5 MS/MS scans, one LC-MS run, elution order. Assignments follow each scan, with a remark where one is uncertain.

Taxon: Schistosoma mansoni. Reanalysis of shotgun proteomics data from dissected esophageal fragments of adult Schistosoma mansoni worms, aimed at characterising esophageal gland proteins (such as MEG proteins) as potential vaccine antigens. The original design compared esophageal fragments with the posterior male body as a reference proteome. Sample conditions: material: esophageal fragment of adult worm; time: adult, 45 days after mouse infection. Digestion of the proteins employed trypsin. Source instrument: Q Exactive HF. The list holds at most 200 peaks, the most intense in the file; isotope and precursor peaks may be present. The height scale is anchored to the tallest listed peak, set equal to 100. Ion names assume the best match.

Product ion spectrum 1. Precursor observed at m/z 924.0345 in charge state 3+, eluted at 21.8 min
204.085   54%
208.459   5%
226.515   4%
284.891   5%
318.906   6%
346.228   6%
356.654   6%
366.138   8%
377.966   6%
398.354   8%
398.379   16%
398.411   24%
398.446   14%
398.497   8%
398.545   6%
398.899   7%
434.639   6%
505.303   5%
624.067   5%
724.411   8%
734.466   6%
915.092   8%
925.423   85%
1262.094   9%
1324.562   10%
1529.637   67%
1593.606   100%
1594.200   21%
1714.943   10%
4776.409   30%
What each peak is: none made
Call: unknown

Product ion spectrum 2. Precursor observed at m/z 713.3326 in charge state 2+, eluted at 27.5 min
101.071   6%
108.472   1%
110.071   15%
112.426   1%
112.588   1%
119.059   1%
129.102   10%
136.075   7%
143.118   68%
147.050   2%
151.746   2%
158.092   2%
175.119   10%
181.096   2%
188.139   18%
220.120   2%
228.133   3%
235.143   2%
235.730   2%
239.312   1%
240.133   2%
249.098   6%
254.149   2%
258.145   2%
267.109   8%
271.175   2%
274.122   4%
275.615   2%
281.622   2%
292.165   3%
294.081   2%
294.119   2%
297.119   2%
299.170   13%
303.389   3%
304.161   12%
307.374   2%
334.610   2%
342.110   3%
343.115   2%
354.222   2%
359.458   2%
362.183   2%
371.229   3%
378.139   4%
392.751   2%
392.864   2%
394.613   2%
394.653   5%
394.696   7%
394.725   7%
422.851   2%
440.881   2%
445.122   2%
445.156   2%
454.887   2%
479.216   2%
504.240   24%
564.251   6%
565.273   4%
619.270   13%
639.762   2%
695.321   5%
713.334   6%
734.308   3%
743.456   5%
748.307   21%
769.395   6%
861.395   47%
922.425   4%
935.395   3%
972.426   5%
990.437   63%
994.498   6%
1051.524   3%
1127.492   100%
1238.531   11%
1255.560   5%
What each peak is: none made
Call: none found

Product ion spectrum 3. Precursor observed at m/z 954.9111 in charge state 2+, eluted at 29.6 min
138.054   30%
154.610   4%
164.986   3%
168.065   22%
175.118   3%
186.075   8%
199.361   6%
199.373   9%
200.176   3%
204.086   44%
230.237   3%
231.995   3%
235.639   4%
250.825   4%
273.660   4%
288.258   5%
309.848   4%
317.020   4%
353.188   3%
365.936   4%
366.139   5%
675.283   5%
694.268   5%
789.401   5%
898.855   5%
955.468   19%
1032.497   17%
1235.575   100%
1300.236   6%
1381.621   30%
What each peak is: none made
Call: unidentified

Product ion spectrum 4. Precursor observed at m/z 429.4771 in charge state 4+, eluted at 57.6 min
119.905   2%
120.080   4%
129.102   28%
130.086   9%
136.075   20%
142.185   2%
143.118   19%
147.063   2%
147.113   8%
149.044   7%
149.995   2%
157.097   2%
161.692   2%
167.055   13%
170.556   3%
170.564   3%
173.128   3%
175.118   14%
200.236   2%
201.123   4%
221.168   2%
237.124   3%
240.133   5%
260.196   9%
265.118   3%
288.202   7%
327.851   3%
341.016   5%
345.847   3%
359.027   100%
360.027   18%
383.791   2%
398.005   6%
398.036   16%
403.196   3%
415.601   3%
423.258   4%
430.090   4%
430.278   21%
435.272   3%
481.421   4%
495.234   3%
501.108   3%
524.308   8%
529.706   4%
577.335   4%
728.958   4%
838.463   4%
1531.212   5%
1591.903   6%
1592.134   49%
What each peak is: none made
Call: no peptide assigned

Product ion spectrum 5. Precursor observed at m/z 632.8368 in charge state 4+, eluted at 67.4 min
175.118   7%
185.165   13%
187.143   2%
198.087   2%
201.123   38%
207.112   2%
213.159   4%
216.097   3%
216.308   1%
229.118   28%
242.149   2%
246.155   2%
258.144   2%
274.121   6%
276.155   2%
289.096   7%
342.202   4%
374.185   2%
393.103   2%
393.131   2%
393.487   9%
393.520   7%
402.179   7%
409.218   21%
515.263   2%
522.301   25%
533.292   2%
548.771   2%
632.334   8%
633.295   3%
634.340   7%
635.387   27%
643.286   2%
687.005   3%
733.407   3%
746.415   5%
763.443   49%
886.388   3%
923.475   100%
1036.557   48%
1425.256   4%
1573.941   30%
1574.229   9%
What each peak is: none made
Call: none found
Some peaks fit a peptide that may have been co-isolated: DIIC(+57.02)QIIYAR, 2+, precursor 632.84. Ions: y1+ 175.12, b2+ 229.12, y2+ 246.16, b3+ 342.20, y3+ 409.22, y4+ 522.30, y5+ 635.39, y6+ 763.44, y7+ 923.48, y8+ 1036.56